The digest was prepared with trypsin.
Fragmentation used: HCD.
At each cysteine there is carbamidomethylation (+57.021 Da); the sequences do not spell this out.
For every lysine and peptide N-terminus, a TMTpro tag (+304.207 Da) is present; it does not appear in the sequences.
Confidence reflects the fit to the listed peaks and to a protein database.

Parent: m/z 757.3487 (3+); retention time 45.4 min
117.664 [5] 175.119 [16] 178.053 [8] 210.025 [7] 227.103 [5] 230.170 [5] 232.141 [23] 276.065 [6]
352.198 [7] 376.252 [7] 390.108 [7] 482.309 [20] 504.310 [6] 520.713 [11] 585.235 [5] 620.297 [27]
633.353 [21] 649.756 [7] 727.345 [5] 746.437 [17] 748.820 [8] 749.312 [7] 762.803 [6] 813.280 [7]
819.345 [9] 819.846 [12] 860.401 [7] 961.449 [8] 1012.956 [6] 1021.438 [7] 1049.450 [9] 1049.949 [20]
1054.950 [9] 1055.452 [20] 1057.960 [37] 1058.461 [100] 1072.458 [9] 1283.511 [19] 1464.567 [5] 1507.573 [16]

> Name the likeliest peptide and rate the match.
AQELPEEEARTCCGCR (0.99)

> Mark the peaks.
- 175.119: y1
- 813.280: y6
- 520.713: y8(2+)
- 585.235: y9(2+)
- 649.756: y10(2+)
- 762.803: y12(2+)
- 819.345: y13(2+)
- 376.252: b1
- 504.310: b2
- 633.353: b3
- 746.437: b4
- 1507.573: y12-NH3
- 819.846: y13(2+) M+1

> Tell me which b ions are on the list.
b1, b2, b3 and b4.

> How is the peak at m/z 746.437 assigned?
The peak at m/z 746.437 belongs to b4, i.e. the first 4 residues (AQEL), charge 1+.